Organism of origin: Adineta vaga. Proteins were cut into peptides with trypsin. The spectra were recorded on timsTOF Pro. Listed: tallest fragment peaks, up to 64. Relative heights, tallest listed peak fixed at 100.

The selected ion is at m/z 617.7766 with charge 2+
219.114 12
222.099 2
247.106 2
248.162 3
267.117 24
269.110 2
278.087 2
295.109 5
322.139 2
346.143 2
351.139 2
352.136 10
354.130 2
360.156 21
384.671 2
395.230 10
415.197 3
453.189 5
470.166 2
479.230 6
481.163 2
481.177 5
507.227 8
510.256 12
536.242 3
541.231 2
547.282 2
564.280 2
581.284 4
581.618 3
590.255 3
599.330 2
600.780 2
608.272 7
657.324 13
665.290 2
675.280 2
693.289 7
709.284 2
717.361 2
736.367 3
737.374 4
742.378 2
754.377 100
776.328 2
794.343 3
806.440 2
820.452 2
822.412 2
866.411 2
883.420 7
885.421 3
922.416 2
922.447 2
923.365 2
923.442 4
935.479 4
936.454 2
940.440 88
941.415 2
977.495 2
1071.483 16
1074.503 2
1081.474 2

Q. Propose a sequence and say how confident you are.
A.
  YMGEPFDFTK: 0.99

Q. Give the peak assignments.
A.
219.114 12 unassigned
222.099 2 unassigned
247.106 2 unassigned
248.162 3 y2
267.117 24 a2
269.110 2 unassigned
278.087 2 unassigned
295.109 5 b2
322.139 2 unassigned
346.143 2 unassigned
351.139 2 unassigned
352.136 10 b3
354.130 2 unassigned
360.156 21 internal PFD
384.671 2 unassigned
395.230 10 y3
415.197 3 unassigned
453.189 5 unassigned
470.166 2 unassigned
479.230 6 unassigned
481.163 2 unassigned
481.177 5 b4
507.227 8 internal PFDF
510.256 12 y4
536.242 3 y9++
541.231 2 unassigned
547.282 2 unassigned
564.280 2 unassigned
581.284 4 unassigned
581.618 3 unassigned
590.255 3 unassigned
599.330 2 unassigned
600.780 2 unassigned
608.272 7 internal PFDFT
657.324 13 y5
665.290 2 unassigned
675.280 2 unassigned
693.289 7 unassigned
709.284 2 unassigned
717.361 2 unassigned
736.367 3 y6-H2O
737.374 4 unassigned
742.378 2 unassigned
754.377 100 y6
776.328 2 unassigned
794.343 3 unassigned
806.440 2 unassigned
820.452 2 unassigned
822.412 2 unassigned
866.411 2 unassigned
883.420 7 y7
885.421 3 unassigned
922.416 2 unassigned
922.447 2 unassigned
923.365 2 unassigned
923.442 4 unassigned
935.479 4 unassigned
936.454 2 unassigned
940.440 88 y8
941.415 2 unassigned
977.495 2 unassigned
1071.483 16 y9
1074.503 2 unassigned
1081.474 2 unassigned

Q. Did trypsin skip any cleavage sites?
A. Missed cleavages: none.

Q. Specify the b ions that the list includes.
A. b2, b3 and b4.